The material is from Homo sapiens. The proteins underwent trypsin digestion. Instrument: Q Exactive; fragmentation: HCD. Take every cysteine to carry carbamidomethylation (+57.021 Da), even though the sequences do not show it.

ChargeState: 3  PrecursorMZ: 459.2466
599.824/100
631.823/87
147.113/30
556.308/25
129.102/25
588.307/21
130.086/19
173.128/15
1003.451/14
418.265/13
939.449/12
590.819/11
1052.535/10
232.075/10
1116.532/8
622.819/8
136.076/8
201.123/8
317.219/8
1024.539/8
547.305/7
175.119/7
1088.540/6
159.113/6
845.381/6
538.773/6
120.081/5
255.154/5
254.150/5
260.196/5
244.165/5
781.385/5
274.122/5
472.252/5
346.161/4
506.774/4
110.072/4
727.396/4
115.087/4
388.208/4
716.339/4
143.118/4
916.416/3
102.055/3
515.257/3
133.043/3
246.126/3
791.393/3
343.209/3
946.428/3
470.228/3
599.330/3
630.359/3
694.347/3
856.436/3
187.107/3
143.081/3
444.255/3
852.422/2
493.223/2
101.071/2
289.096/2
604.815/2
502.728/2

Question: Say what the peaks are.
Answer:
102.055	Imm-E
129.102	y1-H2O
130.086	y1-NH3
147.113	y1
159.113	y3 2+
173.128	a2
187.107	internal SV
201.123	b2
260.196	y2
317.219	y3
343.209	internal SVR
418.265	y4
472.252	internal SVRE
506.774	y9-CH4SO 2+
538.773	y9 2+
547.305	y5
556.308	y10-CH4SO 2+
588.307	y10 2+
599.824	y11-CH4SO 2+
622.819	y11-H2O 2+
631.823	y11 2+
694.347	y6
727.396	y7-CH4SO
791.393	y7
856.436	y8-CH4SO
1052.535	b10-CH4SO
1088.540	a10
1116.532	b10

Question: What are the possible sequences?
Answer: ISVREPM(+15.99)Q(+0.98)TGIK (98%)

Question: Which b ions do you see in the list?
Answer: b2 and b10.

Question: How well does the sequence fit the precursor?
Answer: That is an error of +0.2 ppm, since the calculated m/z is 459.2465.

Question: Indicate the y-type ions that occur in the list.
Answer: y1, y2, y3, y4, y5, y6, y7, y9, y10 and y11.